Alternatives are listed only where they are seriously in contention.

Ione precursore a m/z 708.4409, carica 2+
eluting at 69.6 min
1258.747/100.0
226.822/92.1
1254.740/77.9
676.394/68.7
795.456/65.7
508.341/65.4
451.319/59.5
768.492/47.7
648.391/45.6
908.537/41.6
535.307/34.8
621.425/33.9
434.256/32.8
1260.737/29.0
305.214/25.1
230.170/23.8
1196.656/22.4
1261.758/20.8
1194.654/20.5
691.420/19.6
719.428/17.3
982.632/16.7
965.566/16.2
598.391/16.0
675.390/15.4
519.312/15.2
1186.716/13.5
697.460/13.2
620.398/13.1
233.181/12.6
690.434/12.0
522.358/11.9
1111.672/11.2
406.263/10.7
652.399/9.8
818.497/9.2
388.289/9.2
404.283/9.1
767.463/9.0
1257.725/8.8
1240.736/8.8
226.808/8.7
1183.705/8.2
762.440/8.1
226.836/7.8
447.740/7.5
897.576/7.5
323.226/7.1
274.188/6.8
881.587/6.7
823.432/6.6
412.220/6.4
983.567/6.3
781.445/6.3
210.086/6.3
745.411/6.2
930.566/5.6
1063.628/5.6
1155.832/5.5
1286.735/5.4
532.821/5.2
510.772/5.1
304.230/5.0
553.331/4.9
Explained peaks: 451.319 y1, 508.341 y2, 621.425 y3, 768.492 y4, 881.587 y5, 982.632 y6, 434.256 b1, 535.307 b2, 648.391 b3, 795.456 b4, 908.537 b5, 965.566 b6, 406.263 a1, 620.398 a3, 767.463 a4, 305.214 intact tag
Candidates, best first:
1. [+304.2071]-ETIFIGK[+304.2071] [firm, 99%]
Modified residues: a TMTpro tag on the N-terminus and a TMTpro tag on K7 | Monoisotopic mass: 1414.8681 Da | Matched intensity: 39% | Protein: Uncharacterized protein (Bd1645, Q6MMI4) | Residues: 90-96 | Organism: Bdellovibrio bacteriovorus | Precursor neutral mass: 1414.867 Da | Order not shown by the fragments: none

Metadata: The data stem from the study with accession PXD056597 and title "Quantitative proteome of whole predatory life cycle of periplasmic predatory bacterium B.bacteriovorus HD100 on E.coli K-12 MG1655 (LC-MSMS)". The sample comes from Bdellovibrio bacteriovorus HD100. The digesting enzyme was trypsin. Spectrometer: Orbitrap Fusion Lumos.